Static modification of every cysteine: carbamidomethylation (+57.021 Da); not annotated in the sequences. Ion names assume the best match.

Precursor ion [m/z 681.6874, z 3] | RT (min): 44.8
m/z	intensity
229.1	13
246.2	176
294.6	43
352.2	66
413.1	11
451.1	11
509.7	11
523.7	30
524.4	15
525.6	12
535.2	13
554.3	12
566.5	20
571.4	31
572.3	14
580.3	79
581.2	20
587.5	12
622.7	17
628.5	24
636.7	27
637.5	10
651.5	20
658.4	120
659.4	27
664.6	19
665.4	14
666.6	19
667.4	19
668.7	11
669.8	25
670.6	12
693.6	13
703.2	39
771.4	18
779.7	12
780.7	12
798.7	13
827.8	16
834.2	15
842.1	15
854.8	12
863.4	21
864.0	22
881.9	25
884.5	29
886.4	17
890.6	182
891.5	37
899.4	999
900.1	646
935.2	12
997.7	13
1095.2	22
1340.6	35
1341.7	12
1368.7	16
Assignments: b16^2+ (899.4), b16-H2O^2+ (890.6), y2 (246.2), y6 (658.4), b10^2+ (580.3), b5^2+ (352.2), b4^2+ (294.6), b5 (703.2), b10-H2O^2+ (571.4), b9^2+ (523.7), y8 (884.5), y6 isotope (659.4), b11^2+ (636.7), y16^2+ (864.0)
Hits:
1) CRRDDGTGQLLLPLSDAR (0.99)
Formula: C83H143N29O29S; Monoisotopic mass: 2042.0327 Da; Mass error: +3.7 ppm; Share of listed intensity explained: 58%; Backbone bonds with an ion: 8 of 17; Residues the ladder does not order: C1-R2, R3-D4, G6-Q9, P13-D16, A17-R18

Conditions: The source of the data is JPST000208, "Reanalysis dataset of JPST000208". The sample was taken from Homo sapiens. For digestion, trypsin was used. Mass spectrometer: LTQ Orbitrap Velos. Fragment masses are of low resolution, good to about 0.5 m/z.